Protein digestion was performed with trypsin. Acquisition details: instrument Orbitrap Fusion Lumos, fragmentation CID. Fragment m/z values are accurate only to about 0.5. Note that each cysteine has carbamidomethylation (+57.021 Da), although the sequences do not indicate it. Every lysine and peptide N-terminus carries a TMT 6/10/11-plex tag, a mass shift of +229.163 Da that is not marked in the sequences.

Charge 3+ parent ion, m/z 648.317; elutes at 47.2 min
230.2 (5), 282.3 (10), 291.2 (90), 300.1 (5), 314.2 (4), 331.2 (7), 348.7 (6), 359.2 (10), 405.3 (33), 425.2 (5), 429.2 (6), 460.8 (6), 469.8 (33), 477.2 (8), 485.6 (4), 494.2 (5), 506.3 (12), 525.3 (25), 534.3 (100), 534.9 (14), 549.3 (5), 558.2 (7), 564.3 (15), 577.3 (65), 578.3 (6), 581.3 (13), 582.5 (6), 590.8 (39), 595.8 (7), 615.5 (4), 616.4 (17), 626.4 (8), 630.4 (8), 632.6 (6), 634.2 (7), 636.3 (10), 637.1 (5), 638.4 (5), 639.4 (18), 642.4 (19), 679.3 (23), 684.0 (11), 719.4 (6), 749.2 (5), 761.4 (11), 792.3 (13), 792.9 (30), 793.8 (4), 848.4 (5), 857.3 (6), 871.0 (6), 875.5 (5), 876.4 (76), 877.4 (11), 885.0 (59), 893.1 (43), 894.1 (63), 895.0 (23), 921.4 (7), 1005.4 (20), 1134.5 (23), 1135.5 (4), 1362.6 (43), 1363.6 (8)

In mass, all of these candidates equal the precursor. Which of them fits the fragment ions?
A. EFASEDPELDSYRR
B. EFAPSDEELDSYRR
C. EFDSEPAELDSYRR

Answer: B (EFAPSDEELDSYRR). Matched b and y ions: 18 for A, 20 for B and 15 for C.

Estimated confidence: 0.99
Peak assignments:
291.2 → y4²⁺
314.2 → y2-NH3
348.7 → y5²⁺
359.2 → b1
405.3 → y6²⁺
460.8 → y7-H2O²⁺
469.8 → y7²⁺
477.2 → y3-NH3
494.2 → y3
506.3 → b2
525.3 → y8-H2O²⁺
534.3 → y8²⁺
549.3 → a3
564.3 → y4-NH3
577.3 → b3
578.3 → b3 iso1
581.3 → y4
582.5 → y4 iso1
626.4 → y10-H2O²⁺
642.4 → prec-H2O³⁺
679.3 → y5-NH3
684.0 → y11²⁺
719.4 → y12²⁺
761.4 → b5
792.3 → y6-NH3
792.9 → y13²⁺
848.4 → a6
876.4 → b6
877.4 → b6 iso1
885.0 → b13²⁺
921.4 → y7-NH3
1005.4 → b7
1134.5 → b8
1135.5 → b8 iso1
1362.6 → b10
1363.6 → b10 iso1